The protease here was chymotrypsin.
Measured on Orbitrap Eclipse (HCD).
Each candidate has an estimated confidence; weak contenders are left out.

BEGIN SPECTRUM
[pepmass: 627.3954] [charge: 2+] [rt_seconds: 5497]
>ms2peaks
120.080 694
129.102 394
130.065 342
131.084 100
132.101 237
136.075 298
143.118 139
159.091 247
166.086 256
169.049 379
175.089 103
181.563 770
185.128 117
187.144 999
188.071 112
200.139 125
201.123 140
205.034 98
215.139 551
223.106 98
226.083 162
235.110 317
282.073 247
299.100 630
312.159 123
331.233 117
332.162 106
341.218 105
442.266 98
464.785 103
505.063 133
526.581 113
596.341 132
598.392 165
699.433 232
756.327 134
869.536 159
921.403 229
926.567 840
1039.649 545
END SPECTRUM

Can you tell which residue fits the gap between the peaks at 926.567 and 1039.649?
With a residue mass of 113.084, leucine or isoleucine (L/I) matches the gap of 113.082.

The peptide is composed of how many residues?
Number of residues: 13.

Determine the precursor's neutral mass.
A neutral mass of 1252.776 Da follows from (m/z − 1.00728) × 2.

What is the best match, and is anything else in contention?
{"TLIGGITGPIAKL": "confident, 99%"}

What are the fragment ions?
132.101 = y1, 187.144 = a2, 215.139 = b2, 331.233 = y3, 341.218 = y7-H2O(2+), 442.266 = b5, 598.392 = y6, 699.433 = y7, 869.536 = y9, 926.567 = y10, 1039.649 = y11

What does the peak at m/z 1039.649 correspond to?
That peak, m/z 1039.649, is y11: the last 11 residues (IGGITGPIAKL), charge 1+.

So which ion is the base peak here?
The m/z 187.144 peak is a2, meaning the first 2 residues (TL), charge 1+, minus CO.